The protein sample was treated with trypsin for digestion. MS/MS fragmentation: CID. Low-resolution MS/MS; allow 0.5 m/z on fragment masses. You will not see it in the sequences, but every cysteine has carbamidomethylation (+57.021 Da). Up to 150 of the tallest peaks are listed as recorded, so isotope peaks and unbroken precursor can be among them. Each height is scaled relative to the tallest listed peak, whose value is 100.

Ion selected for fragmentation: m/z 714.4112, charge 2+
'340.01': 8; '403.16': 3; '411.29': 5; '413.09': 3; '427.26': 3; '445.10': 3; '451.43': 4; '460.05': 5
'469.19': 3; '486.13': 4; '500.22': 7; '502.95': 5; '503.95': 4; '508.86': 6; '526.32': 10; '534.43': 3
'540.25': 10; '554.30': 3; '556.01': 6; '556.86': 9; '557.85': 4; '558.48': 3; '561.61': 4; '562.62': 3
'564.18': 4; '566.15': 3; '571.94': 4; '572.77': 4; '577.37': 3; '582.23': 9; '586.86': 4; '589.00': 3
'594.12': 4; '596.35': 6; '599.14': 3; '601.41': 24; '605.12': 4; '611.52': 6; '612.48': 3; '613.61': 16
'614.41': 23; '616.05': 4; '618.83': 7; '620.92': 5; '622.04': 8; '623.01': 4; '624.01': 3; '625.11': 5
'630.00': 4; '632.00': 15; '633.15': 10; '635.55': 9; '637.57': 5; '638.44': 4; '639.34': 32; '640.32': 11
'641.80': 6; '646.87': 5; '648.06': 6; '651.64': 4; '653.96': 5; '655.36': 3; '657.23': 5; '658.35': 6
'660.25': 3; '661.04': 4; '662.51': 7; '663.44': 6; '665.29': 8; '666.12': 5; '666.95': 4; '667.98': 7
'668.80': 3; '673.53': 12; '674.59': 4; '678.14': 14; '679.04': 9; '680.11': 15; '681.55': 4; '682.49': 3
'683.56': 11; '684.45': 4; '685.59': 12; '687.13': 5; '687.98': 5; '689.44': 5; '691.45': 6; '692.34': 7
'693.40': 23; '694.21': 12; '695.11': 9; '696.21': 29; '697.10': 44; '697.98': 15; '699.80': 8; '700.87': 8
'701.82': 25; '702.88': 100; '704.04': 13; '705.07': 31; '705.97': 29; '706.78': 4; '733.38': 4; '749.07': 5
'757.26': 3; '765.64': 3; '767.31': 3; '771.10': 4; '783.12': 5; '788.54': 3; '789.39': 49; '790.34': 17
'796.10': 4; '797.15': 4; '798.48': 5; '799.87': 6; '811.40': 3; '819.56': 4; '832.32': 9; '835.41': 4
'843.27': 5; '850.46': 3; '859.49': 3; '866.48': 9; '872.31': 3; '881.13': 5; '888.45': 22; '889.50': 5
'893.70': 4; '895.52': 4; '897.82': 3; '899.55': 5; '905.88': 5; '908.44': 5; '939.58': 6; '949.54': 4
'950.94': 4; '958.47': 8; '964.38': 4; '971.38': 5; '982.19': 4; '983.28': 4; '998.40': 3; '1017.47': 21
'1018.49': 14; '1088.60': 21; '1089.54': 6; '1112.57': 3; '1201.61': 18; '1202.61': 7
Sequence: ILIAEVPTMAIEK
Confidence in the match: 0.99
Elemental formula: C65H114N14O19S; Intensity explained: 24%; Observed mass: 1426.808 Da; Order not shown by the fragments: T8-K13
Assignments:
b4 411.29
b5 540.25
y11++ 601.41
b6 639.34
b6 isotope 640.32
y6 692.34
precursor-H2O++ 705.07
y7 789.39
y7 isotope 790.34
y8 888.45
y8 isotope 889.50
y9 1017.47
y9 isotope 1018.49
y10 1088.60
y10 isotope 1089.54
y11 1201.61
y11 isotope 1202.61